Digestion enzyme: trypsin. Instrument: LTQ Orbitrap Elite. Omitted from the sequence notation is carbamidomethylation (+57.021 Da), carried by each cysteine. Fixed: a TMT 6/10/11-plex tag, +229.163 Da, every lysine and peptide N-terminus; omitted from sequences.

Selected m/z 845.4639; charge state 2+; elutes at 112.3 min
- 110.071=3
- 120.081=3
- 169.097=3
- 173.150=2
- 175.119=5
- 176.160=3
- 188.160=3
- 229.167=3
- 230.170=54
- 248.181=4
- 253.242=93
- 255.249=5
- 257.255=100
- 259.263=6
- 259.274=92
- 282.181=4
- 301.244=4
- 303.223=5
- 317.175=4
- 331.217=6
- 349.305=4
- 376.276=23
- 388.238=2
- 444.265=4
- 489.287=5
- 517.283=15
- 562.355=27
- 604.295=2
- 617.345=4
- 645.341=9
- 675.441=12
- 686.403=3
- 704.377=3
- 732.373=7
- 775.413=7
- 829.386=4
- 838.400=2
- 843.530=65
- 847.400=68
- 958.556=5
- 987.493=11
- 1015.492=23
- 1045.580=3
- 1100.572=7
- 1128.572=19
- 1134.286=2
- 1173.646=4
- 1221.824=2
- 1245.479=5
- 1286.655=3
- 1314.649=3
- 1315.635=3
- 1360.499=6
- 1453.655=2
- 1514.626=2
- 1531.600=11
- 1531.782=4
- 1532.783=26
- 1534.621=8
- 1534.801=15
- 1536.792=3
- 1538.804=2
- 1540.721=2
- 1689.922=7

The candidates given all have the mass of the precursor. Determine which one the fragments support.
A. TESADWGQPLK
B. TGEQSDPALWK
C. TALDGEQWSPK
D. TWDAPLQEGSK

B
Count of matched b and y ions: 3 for A, 16 for B, 3 for C and 4 for D.

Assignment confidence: 99%
Matched peaks:
y1: 376.276
y2: 562.355
y3: 675.441
y5: 843.530
y6: 958.556
y7: 1045.580
y8: 1173.646
b1: 331.217
b2: 388.238
b3: 517.283
b4: 645.341
b5: 732.373
b6: 847.400
b8: 1015.492
b9: 1128.572
b10: 1314.649
b6-H2O: 829.386
a1: 303.223
a3: 489.287
a4: 617.345
a5: 704.377
a8: 987.493
a9: 1100.572
a10: 1286.655
parent: 1689.922
PAL internal: 282.181
tag ion: 230.170